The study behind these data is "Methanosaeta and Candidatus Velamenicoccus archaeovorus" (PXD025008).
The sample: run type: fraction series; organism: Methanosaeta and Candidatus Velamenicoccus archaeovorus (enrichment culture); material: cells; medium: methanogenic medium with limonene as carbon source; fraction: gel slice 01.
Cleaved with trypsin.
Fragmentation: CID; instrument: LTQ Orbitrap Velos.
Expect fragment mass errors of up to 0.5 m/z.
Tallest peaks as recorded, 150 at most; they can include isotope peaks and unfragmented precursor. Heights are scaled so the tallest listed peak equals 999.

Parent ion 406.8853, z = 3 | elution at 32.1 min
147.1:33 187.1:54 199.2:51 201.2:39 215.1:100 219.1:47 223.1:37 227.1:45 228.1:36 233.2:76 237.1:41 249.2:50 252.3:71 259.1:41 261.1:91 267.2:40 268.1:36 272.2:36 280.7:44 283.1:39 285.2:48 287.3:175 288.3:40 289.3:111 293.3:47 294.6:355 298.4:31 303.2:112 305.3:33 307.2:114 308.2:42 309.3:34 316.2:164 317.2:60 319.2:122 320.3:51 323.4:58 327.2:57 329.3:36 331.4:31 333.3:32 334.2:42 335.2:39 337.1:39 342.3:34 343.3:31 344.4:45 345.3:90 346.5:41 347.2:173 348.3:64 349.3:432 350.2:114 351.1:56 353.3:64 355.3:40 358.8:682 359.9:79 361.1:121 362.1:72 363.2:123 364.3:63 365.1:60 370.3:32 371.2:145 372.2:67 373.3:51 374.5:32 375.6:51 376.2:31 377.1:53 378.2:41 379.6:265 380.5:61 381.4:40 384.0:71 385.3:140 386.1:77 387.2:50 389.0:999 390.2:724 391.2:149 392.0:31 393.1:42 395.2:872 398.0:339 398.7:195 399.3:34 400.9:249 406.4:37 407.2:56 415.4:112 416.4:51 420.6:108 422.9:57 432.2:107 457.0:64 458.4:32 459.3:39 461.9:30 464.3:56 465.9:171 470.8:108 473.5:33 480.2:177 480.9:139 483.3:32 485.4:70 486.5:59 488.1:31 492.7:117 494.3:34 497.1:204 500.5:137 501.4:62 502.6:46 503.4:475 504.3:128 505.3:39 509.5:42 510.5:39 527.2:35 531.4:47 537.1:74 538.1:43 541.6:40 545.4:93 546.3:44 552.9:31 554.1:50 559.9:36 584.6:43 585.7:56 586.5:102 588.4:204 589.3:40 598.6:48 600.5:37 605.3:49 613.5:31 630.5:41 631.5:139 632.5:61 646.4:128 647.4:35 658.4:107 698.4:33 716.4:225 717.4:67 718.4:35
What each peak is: 147.1: y1 +K; 389.0: y3 +NQ; 716.4: y6 +DVL; 358.8: y6(2+); 415.4: y7(2+) +L; 261.1: b2 +LM(+15.99); 503.4: b4 +EL; 371.2: y3-H2O; 504.3: b4 iso1
Candidates:
- LM(+15.99)ELDVLNQK, 0.75
- anything else, 0.25